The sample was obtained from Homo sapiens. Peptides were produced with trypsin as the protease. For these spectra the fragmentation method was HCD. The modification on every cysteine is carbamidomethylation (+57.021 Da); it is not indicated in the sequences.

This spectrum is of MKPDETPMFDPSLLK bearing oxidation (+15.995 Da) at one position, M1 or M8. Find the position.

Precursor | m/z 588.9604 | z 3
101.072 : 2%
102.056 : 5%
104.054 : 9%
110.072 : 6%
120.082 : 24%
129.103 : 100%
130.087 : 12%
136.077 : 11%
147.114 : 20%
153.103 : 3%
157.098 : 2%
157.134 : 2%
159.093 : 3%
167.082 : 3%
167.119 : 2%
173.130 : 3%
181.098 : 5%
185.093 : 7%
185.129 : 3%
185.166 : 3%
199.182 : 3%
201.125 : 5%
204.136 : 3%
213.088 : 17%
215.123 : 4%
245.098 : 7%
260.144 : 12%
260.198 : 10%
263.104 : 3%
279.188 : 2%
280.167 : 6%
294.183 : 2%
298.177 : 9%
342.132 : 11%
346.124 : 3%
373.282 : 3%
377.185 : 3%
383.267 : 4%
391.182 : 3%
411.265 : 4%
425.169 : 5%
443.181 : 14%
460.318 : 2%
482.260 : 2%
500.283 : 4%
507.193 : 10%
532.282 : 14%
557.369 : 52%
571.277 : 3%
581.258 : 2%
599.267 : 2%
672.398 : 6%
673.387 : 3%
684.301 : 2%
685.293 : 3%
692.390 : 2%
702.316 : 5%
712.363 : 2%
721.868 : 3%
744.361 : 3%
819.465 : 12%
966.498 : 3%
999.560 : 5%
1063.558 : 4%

The location is M8: MKPDETPM[Oxidation]FDPSLLK. The ion evidence from b2 at 260.144, y9 2+ at 532.282 and b6 at 702.316 matches a modified M8 and not a modification on M1.

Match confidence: secure
Fragment matches:
129.103,y1-H2O
557.369,y5
120.082,imm. F
147.114,y1
532.282,y9 2+
443.181,int PDET
130.087,y1-NH3
260.144,b2
819.465,y7
342.132,int PDE
260.198,y2
507.193,int PM[Oxidation]FD
298.177,int PSL
104.054,imm. M
672.398,y6
280.167,int PSL-H2O
702.316,b6
102.056,imm. E
999.560,y9-CH4SO
1063.558,y9
500.283,y9-CH4SO 2+
411.265,int PSLL
744.361,y13-H2O 2+
966.498,y8
391.182,b7-H2O 2+
685.293,b6-NH3
373.282,y3
346.124,int DET
460.318,y4
684.301,b6-H2O
279.188,y5 2+